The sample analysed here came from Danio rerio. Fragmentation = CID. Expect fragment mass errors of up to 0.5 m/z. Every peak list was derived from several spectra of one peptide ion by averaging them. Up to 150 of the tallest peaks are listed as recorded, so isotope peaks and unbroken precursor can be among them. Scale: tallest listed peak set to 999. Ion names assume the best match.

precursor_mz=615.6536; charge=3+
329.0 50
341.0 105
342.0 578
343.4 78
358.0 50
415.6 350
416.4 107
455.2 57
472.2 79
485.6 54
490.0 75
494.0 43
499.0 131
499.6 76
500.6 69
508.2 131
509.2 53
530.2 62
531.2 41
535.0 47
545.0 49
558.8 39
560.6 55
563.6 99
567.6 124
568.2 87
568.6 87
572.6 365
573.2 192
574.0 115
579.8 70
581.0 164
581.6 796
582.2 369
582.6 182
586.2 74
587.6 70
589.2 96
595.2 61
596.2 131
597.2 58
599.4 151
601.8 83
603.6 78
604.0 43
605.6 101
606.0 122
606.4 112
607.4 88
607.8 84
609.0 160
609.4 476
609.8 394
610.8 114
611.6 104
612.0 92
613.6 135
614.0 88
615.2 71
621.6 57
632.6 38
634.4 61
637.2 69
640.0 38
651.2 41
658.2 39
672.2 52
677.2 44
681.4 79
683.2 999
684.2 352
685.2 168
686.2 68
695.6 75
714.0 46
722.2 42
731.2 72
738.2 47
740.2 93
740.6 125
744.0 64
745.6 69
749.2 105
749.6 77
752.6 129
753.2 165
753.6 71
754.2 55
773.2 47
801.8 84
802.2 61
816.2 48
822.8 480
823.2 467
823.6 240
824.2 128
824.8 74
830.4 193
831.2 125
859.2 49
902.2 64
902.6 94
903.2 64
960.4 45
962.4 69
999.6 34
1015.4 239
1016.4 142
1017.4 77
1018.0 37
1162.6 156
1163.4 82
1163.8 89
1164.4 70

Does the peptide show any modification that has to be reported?
No modification to report.

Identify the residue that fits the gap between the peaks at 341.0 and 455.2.
Subtraction gives 114.2, which matches the residue mass of asparagine (N) (114.0).

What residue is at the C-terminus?
The residue is lysine (K).

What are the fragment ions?
y3 (341.0) | y6²⁺ (342.0) | y7²⁺ (415.6) | y4 (455.2) | y8²⁺ (472.2) | b9²⁺ (508.2) | y5-H2O (568.2) | b10²⁺ (581.6) | y5 (586.2) | precursor-H2O³⁺ (609.8) | b6 (658.2) | y6 (683.2) | y6+i (684.2) | b13²⁺ (753.2) | b7 (773.2) | b14²⁺ (801.8) | y14²⁺ (822.8) | y7 (830.4) | b9 (1015.4) | b9+i (1016.4) | b10 (1162.6) | b10+i (1163.4)

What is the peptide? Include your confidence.
TVTVKEDEIFPMNPPK, 99%